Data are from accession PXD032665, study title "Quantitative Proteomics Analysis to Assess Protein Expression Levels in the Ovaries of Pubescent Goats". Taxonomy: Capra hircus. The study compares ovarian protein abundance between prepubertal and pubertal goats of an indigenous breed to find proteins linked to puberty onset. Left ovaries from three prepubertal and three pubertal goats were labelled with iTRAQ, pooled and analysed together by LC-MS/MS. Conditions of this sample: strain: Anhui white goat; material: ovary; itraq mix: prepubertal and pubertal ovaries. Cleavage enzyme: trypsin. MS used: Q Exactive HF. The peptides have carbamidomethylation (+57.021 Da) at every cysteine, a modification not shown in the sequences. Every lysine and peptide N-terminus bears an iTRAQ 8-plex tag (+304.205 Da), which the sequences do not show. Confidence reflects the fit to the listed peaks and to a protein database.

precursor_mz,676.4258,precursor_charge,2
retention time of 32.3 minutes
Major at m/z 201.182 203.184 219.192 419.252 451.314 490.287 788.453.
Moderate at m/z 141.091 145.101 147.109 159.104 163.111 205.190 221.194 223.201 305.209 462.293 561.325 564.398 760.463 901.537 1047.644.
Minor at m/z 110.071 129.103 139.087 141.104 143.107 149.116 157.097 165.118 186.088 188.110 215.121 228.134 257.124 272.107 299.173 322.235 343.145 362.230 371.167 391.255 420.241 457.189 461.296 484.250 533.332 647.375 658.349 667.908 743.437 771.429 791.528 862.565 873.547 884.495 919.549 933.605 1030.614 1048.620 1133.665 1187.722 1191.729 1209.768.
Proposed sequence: NAANLIK (95%)
PTMs: only the fixed ones | Calculated mass: 1350.8445 Da | Error: -5.5 ppm | Intensity explained: 44% | Backbone bonds with an ion: 5 of 6 | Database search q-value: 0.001 | Observed mass: 1350.837 Da
Labelled peaks:
b1 419.252
y1 451.314
b5 788.453
b2 490.287
b3 561.325
b6 901.537
a5 760.463
y2 564.398
intact tag 305.209
a2 462.293
int AAN 257.124
b5-NH3 771.429
b4-NH3 658.349
y5 862.565
y4 791.528
a1 391.255
a3 533.332
y6 933.605
parent-NH3++ 667.908
b6-NH3 884.495